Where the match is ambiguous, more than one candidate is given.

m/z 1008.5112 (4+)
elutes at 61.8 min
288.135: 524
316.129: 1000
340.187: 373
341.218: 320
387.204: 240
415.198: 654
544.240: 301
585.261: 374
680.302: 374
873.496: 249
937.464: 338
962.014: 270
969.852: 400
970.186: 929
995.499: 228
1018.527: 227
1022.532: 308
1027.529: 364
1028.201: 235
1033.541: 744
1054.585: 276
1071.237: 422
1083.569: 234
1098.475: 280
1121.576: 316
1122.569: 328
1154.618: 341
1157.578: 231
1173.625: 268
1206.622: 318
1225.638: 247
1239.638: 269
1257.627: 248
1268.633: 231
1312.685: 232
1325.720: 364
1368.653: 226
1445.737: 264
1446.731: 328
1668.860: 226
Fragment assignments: nothing assigned
Candidate peptides: not identified

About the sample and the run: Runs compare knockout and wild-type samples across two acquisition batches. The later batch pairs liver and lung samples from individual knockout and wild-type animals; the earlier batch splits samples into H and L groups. Recorded for this sample: genotype: wild type. Digestion of the proteins employed trypsin. Spectra were acquired by HCD fragmentation.